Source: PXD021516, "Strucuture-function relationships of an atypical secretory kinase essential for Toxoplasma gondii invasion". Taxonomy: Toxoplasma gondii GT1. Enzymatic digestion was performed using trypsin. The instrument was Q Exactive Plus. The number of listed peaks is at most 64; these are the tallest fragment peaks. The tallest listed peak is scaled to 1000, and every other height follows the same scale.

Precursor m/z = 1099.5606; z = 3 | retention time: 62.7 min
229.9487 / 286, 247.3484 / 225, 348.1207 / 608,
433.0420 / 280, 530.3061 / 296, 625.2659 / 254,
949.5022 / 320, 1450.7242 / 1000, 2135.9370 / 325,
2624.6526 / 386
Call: TMDVPPTIHVPLPPTSYPAFDAAIFTDIGGR
ID confidence: 60%
Interpreted peaks: y_9 = 949.5022, y_14 = 1450.7242, b_3 = 348.1207